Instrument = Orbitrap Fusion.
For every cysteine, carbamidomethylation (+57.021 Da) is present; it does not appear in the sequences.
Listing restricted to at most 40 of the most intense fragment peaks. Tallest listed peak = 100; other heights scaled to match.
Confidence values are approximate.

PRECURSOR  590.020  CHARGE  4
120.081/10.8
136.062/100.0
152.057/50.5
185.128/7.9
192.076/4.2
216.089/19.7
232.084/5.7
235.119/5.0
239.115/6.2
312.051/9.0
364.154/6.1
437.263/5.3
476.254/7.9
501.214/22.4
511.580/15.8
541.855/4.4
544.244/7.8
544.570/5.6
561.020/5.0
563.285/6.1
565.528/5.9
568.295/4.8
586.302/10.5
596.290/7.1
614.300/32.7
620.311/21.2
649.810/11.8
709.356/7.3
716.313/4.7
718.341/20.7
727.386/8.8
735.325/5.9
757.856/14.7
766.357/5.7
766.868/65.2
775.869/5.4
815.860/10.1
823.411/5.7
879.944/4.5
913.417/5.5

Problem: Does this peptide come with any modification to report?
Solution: Yes, modified as follows: a heavy SILAC label on R10, phosphorylation on S12 and a heavy SILAC label on R20.

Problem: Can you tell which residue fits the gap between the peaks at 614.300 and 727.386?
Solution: Taking the difference yields 113.086, in agreement with leucine or isoleucine (L/I), residue mass 113.084.

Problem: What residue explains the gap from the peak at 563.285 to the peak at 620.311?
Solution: That is a gap of 57.026, so it matches glycine (G) (residue mass 57.021).

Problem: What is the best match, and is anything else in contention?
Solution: HTDFLLPHER[+10.0083]AS[+79.9663]QDGSGFSR[+10.0083] 99%

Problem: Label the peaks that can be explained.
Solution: imm F (120.081) | y1 (185.128) | internal PH (235.119) | b2 (239.115) | internal TDF (364.154) | y4 (476.254) | b4 (501.214) | y14+++ (544.244) | y14+++ isotope (544.570) | y5 (563.285) | p-H3PO4++++ (565.528) | a5 (586.302) | b5-H2O (596.290) | b5 (614.300) | y6 (620.311) | y12-H3PO4++ (649.810) | y13-H3PO4++ (718.341) | b6 (727.386) | y7 (735.325) | y14-H3PO4++ (766.868) | y14++ (815.860) | y15-H3PO4++ (823.411) | y16-H3PO4++ (879.944)

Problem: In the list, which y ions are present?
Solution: y1, y4, y5, y6, y7 and y14.